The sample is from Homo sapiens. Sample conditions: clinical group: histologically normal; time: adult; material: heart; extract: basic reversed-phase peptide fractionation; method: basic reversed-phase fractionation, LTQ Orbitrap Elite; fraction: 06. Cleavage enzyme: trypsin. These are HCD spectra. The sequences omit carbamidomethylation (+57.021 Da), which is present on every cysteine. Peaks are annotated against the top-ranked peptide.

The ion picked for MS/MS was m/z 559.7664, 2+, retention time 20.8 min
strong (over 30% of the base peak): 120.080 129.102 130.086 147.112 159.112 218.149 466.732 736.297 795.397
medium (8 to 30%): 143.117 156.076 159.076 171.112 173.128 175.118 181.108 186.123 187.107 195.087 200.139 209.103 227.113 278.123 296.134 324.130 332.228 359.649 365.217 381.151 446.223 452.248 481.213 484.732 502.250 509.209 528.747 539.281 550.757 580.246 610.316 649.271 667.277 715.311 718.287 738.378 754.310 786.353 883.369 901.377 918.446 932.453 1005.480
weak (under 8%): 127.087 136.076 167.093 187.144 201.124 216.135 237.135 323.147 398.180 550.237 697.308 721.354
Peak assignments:
147.112	y1 +K
218.149	y2 +A
365.217	y3 +F
452.248	y4 +S
539.281	y5 +S
610.316	y6 +A
738.378	y7 +Q
795.397	y8 +G
932.453	y9 +H
466.732	y9^2
502.250	y10^2 +A
324.130	b3 +N(+0.98)AH
381.151	b4 +G
509.209	b5 +Q
580.246	b6 +A
667.277	b7 +S
754.310	b8 +S
901.377	b9 +F
129.102	y1-18
130.086	y1-17
200.139	y2-18
201.124	y2-17
721.354	y7-17
649.271	b7-18
736.297	b8-18
883.369	b9-18
159.076	a2
296.134	a3
481.213	a5
550.757	prec-18^2
167.093	int. HG-28
181.108	int. AH-28
195.087	int. HG
209.103	int. AH
323.147	int. HGQ
120.080	imm F
Peptide call: N(+0.98)AHGQASSFAK
Confidence: 99%
Mods: deamidation on N1
Elemental formula: C47H71N15O17
Explained intensity: 74%
Taxon: Homo sapiens
Neutral mass: 1117.518 Da
Residues the ladder does not order: none